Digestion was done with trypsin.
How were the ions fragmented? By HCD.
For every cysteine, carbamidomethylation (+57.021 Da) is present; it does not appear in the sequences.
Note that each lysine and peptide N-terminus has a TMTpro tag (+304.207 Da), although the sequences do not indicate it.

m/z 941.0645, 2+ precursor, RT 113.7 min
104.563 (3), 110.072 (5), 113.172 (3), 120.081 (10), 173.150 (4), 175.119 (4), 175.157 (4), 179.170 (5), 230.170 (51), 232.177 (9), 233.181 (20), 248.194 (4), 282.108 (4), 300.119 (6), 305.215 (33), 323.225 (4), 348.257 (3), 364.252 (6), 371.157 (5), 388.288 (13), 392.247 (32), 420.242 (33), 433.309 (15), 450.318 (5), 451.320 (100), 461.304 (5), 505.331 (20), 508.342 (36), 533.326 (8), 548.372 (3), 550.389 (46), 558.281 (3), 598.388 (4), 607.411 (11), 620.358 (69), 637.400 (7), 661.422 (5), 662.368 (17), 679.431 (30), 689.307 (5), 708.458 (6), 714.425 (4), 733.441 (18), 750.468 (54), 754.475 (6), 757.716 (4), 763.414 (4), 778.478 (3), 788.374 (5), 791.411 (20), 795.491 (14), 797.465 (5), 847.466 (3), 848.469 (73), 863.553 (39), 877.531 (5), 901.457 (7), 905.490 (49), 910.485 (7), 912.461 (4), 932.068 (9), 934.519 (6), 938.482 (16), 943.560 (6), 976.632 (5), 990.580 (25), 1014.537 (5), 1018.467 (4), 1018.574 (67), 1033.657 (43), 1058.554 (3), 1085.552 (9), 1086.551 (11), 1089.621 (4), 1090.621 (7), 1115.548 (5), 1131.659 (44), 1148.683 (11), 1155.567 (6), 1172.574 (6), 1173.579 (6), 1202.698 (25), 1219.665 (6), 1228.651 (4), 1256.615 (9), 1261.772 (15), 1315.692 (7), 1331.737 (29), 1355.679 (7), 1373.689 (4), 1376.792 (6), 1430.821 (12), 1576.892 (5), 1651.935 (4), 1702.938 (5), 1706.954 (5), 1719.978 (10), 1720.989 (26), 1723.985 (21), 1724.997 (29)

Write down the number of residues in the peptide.
Number of residues: 12.

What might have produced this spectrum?
SLDLDGIIAEVK (confidence 99%)

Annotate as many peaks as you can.
cleaved tag = 305.22, a1 = 364.25, b1 = 392.25, y1-H2O = 433.31, y1 = 451.32, b2 = 505.33, y2 = 550.39, b3 = 620.36, y3-H2O = 661.42, y3 = 679.43, b4 = 733.44, y4 = 750.47, b5 = 848.47, y5 = 863.55, b6 = 905.49, y6 = 976.63, a7 = 990.58, b7 = 1018.57, y7 = 1033.66, b8 = 1131.66, y8 = 1148.68, b9 = 1202.70, y9 = 1261.77, b10 = 1331.74, y10 = 1376.79
Likely also present: DLEEFFSTVGK [z=2] - y2 = 508.34, b2 = 533.33, y3 = 607.41, b3 = 662.37, y4 = 708.46, b4 = 791.41, y5 = 795.49, b5 = 938.48, b6 = 1085.55, y7 = 1089.62, b7 = 1172.57